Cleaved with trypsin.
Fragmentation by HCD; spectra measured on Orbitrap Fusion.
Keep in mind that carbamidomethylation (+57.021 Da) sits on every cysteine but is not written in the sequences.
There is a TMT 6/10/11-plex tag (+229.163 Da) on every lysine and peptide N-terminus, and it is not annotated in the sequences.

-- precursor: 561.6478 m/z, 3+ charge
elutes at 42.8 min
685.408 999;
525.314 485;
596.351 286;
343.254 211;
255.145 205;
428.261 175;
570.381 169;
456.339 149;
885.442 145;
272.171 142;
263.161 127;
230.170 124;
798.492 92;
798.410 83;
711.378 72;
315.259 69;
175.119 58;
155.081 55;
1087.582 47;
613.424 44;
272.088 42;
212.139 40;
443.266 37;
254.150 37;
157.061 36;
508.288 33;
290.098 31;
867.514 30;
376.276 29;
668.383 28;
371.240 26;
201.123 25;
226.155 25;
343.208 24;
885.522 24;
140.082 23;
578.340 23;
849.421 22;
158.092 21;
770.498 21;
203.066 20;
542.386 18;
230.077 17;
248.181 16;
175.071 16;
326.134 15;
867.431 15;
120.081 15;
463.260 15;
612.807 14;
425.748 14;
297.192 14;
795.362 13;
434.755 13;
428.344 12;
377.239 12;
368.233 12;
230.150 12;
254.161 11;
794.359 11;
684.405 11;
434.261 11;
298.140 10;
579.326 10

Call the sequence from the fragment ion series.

The precursor ion at m/z 561.6478 carries charge 3+, so its neutral mass is 1681.922 Da.

y fragments, read from the C-terminus, starting with one water and one proton (19.018):
y1 175.119: +156.101 = R
y2 272.171: +97.052 = P
y3 371.240: +99.069 = V
y4 428.261: +57.021 = G
y5 525.314: +97.053 = P
y6 596.351: +71.037 = A
y7 711.378: +115.027 = D
y8 798.410: +87.032 = S
y9 885.442: +87.032 = S
Step from the final y ion to the whole peptide (MH+): 797.49 = an unread stretch

b-ion series, N-terminus onward, starting at 1.007 (a proton):
b1 343.254: +342.247 = L/I with the terminal +229.16
b2 456.339: +113.085 = L/I
b3 570.381: +114.042 = N
b4 685.408: +115.027 = D
b5 798.492: +113.084 = L/I
b6 885.522: +87.030 = S
b8 1087.582: +202.060 = tentatively A + M, or D + S, order unknown

Sequence matched: ILNDLSSDAPGVPR (theoretical mass 1681.920 Da). The ladders do not distinguish L from I.

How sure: 0.99
Fragment ions: b(4) = 685.408; y(5) = 525.314; y(6) = 596.351; b(1) = 343.254; y(2)-17 = 255.145; y(4) = 428.261; b(3) = 570.381; b(2) = 456.339; y(9) = 885.442; y(2) = 272.171; y(5)^2 = 263.161; whole tag = 230.170; b(5) = 798.492; y(8) = 798.410; y(7) = 711.378; a(1) = 315.259; y(1) = 175.119; internal PG = 155.081; b(8) = 1087.582; internal SSD-18 = 272.088; internal PGV = 254.150; internal SS-18 = 157.061; y(5)-17 = 508.288; internal SSD = 290.098; b(6)-18 = 867.514; b(4)-17 = 668.383; y(3) = 371.240; internal LS = 201.123; b(6) = 885.522; y(1)-17 = 158.092; a(5) = 770.498; internal SD = 203.066; a(3) = 542.386; internal ND = 230.077; internal SS = 175.071; y(9)-18 = 867.431; a(2) = 428.344; y(2)-18 = 254.161; y(6)-17 = 579.326